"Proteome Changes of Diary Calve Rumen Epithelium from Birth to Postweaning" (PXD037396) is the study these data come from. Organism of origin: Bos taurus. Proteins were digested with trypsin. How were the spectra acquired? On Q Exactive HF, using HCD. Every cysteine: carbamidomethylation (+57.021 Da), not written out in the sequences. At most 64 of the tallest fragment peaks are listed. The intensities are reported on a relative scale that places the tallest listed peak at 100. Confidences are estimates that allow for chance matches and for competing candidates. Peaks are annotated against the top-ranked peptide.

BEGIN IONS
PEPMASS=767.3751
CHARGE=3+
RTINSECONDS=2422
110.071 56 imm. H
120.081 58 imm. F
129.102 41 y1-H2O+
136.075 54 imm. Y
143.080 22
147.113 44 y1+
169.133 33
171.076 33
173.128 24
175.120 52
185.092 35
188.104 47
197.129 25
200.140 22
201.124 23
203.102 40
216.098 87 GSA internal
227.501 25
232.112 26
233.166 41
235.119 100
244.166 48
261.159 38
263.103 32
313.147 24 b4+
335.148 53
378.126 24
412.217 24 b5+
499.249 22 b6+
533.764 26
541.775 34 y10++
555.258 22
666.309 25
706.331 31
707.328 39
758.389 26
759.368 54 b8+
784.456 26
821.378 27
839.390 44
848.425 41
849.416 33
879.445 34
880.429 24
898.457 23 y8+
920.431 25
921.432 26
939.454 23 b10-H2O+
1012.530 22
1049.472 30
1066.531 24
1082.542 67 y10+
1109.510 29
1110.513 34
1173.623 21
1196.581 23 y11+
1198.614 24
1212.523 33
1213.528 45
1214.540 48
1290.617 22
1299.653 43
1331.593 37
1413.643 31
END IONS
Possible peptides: {"PGSAVSPYPTFNPSSDVEALHK": "fairly confident, 90%"}
Modifications: none
Chemical formula: C103H154N26O34
Calculated mass: 2299.1121 Da
Precursor error: -3.7 ppm
Explained intensity: 28%
Bond coverage: 8 of 21
Peptide ends: one end was not made by the enzyme
Residues whose order the peaks leave open: P1-A4, P7-Y8, P9-F11, P13-S14, S15-H21